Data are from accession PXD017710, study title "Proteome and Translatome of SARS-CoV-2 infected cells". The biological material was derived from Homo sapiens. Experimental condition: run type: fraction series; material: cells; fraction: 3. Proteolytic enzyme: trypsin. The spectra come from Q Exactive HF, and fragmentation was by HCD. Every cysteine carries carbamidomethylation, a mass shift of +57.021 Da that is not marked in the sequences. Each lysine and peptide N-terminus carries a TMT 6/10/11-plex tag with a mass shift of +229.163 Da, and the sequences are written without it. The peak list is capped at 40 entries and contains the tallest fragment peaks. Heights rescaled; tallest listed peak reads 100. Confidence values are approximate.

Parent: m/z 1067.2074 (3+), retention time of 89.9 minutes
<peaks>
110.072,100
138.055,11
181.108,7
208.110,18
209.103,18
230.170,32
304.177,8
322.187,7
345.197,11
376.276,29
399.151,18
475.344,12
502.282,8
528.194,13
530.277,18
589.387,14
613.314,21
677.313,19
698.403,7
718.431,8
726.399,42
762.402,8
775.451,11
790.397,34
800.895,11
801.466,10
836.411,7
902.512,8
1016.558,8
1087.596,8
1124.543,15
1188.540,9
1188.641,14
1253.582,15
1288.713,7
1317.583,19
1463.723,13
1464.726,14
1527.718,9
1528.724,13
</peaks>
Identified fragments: [(110.072, "Imm-H"), (181.108, "HA-CO internal"), (209.103, "HA internal"), (230.170, "cleaved tag"), (322.187, "LHA internal"), (345.197, "b1"), (376.276, "y1"), (399.151, "PGED internal"), (475.344, "y2"), (502.282, "a3"), (528.194, "PGEDE internal"), (530.277, "b3"), (589.387, "y3"), (613.314, "b4-CH4SO"), (677.313, "b4"), (718.431, "y4"), (726.399, "b5-CH4SO"), (762.402, "a5"), (790.397, "b5"), (801.466, "y5-CH4SO"), (902.512, "y6-CH4SO"), (1016.558, "y7-CH4SO"), (1087.596, "y8-CH4SO"), (1124.543, "b9-CH4SO"), (1188.540, "b9"), (1188.641, "y9-CH4SO"), (1253.582, "b10-CH4SO"), (1317.583, "b10"), (1463.723, "b12-CH4SO"), (1464.726, "b12-CH4SO M+1"), (1527.718, "b12"), (1528.724, "b12 M+1")]
Peptide call: DGQM(ox)LPGEDEPLHALVTANTM(ox)ENVK
ID confidence: strong, 90%
Other possibilities: none found
Bonds covered: 11 of 24; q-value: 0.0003; From protein: Splicing factor 1 (SF1, Q15637); Residues: 192-216; Residues the ladder does not order: G2-Q3, P6-D9, P11-L12, H13-M21